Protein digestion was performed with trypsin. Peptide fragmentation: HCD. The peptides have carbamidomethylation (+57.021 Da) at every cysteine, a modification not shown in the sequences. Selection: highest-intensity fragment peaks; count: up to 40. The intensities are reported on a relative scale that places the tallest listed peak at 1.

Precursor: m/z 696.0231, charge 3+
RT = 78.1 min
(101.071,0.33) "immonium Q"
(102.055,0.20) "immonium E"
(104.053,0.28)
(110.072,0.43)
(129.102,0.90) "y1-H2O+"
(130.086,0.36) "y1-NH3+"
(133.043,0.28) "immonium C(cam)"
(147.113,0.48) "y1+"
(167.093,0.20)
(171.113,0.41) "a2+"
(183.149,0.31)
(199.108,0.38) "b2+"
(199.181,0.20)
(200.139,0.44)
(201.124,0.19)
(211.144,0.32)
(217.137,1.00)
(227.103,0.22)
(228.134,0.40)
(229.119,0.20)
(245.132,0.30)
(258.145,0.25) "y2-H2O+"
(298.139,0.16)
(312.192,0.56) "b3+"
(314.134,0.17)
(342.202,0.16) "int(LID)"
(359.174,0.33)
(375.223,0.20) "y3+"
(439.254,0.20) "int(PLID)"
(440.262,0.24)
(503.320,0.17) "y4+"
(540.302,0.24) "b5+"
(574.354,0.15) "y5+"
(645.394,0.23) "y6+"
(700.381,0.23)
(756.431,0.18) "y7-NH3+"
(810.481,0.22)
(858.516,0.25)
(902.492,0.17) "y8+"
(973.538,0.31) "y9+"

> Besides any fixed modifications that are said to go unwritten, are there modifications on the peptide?
Nope.

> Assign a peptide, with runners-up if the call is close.
TPLIDLCDGQAEQAAKVEK
Estimated confidence: 99%
Alternative assignments: none close

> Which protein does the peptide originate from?
Constitutive coactivator of PPAR-gamma-like protein 1 (FAM120A, Q6A0A9), residues 817 to 835.